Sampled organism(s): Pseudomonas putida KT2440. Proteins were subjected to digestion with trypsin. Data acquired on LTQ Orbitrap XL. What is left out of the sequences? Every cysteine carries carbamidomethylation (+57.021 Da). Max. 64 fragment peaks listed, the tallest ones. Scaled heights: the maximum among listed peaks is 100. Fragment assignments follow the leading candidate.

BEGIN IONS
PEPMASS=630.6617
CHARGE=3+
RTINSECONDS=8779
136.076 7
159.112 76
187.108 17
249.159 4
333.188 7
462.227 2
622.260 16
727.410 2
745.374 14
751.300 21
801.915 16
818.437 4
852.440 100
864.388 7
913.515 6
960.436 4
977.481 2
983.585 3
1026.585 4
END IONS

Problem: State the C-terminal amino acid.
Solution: Arginine (R).

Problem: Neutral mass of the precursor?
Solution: Multiplying (m/z − 1.00728) by 3 gives a neutral mass of 1888.963 Da.

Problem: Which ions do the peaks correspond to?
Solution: 852.440 [y14^2+]; 159.112 [a2]; 751.300 [y6]; 187.108 [b2]; 622.260 [y5]; 801.915 [y13^2+]; 745.374 [y12^2+]; 333.188 [y3]; 864.388 [y7]; 913.515 [b8]; 1026.585 [b9]; 960.436 [y8-NH3]; 462.227 [y4]

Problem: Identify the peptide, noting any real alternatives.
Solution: SVTINRLELLECEGTR 0.99

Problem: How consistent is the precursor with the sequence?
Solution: The calculated m/z equals 630.6632; accordingly, the error equals -2.3 ppm.

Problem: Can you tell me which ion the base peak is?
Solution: Ion: y14^2+. m/z: 852.440. Corresponds to the last 14 residues (TINRLELLECEGTR), charge 2+.

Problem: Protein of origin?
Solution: tRNA pseudouridine synthase B (truB, A5W985), residues 152 to 167.